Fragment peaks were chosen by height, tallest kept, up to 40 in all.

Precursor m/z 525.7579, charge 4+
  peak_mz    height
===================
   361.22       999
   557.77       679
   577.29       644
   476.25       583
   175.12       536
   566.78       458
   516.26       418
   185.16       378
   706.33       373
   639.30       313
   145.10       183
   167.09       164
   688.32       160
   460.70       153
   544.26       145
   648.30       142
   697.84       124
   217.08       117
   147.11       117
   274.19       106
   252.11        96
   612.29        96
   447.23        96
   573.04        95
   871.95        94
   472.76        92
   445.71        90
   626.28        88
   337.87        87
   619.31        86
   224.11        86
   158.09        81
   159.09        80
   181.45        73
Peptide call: (+57.02)-LVGHTSQNHTYVETDSVR
Conf.: 0.35
Competing matches: LVGHTSQNH(+57.02)TYVETDSVR [0.15]; LVGH(+57.02)TSQNHTYVETDSVR [0.15]
Localization is not certain.
Neutral mass: 2099.002 Da
Fragment matches (top candidate): y1 (175.12), y2 (274.19), y3 (361.22), y4 (476.25), y5 (577.29), y6 (706.33), b9 2+ (516.26), b10 2+ (566.78), b11 2+ (648.30), b12 2+ (697.84), y1-NH3 (158.09), y6-H2O (688.32), b10-H2O 2+ (557.77), b11-H2O 2+ (639.30), internal TD (217.08), internal NH-CO (224.11), internal NH (252.11)

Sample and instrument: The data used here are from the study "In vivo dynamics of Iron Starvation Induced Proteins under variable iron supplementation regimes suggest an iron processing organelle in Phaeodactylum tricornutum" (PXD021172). Sample organism: Phaeodactylum tricornutum. Sample conditions: material: cells. The protease here was trypsin. The spectra were recorded on Q Exactive Plus.